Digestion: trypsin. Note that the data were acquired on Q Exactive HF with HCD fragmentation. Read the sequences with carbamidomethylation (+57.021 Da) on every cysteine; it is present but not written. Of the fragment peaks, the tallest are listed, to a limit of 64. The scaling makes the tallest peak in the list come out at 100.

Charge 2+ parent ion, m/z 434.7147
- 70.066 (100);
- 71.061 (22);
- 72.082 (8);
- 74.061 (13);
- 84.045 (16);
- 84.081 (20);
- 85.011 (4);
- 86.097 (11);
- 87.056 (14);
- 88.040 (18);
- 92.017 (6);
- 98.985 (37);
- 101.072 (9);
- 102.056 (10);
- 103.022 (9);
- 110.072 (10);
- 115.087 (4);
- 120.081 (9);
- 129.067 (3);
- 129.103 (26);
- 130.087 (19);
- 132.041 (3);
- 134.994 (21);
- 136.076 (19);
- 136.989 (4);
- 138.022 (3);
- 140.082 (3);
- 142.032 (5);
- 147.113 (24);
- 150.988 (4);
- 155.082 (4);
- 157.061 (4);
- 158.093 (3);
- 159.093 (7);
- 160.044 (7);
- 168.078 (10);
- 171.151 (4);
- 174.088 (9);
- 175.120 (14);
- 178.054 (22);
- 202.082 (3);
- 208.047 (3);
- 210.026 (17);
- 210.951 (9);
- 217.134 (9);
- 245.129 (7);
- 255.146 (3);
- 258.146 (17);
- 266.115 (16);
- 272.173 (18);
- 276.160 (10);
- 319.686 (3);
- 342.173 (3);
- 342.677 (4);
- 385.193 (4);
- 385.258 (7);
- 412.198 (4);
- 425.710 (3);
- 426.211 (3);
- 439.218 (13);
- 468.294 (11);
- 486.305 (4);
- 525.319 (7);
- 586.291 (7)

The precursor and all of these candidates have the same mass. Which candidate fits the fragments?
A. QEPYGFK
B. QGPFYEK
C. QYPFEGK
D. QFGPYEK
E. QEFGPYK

B
b and y ions matched: 1 for A, 5 for B, 1 for C, 3 for D and 1 for E.

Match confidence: confident
Ions assigned:
* 70.066 = immonium P
* 84.045 = immonium E-H2O
* 84.081 = immonium K-NH3
* 101.072 = a1
* 102.056 = immonium E
* 120.081 = immonium F
* 129.103 = y1-H2O
* 130.087 = y1-NH3
* 136.076 = immonium Y
* 147.113 = y1
* 158.093 = a2
* 168.078 = b2-H2O
* 255.146 = a3
* 258.146 = y2-H2O
* 266.115 = b3-NH3
* 276.160 = y2
* 342.173 = y5^2
* 412.198 = b4-H2O
* 425.710 = precursor-H2O^2
* 426.211 = precursor-H2O^2 isotope
* 439.218 = y3
* 586.291 = y4